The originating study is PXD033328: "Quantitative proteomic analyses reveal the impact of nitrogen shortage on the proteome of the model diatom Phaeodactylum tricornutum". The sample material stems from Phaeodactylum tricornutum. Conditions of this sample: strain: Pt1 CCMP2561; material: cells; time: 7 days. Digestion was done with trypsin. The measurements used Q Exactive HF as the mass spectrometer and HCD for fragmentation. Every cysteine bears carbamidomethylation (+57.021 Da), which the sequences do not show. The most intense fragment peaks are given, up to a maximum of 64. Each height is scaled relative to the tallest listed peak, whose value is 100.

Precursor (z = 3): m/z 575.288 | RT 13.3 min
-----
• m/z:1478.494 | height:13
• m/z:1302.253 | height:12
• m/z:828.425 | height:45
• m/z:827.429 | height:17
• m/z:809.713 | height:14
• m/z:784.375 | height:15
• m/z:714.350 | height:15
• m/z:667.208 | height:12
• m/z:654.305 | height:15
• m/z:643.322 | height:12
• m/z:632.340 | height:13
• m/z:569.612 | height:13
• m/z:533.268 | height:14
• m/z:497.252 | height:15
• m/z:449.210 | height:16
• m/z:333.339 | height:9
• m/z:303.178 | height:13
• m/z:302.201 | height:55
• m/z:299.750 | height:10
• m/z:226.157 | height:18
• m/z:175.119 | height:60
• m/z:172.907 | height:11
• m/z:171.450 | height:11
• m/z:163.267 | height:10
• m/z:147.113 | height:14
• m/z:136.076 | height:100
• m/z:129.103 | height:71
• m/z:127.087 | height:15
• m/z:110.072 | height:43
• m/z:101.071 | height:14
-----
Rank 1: RPAADRDDIAEGGPQR (prob. 0.90)
Elemental formula: C69H114N26O26
Share of listed intensity explained: 30%
Backbone bonds with an ion: 6 of 15
Protein match: RING-type domain-containing protein (PHATRDRAFT_49243, B7G9Z0)
Taxon: Phaeodactylum tricornutum
Precursor neutral mass: 1722.842 Da
Peak assignments: imm(Q) = 101.071, y1 = 175.119, y2 = 303.178, b8++ = 449.210, y5-NH3 = 497.252, prec-NH3+++ = 569.612, y6 = 643.322, b13-NH3++ = 654.305, y7 = 714.350, y15++ = 784.375, y8 = 827.429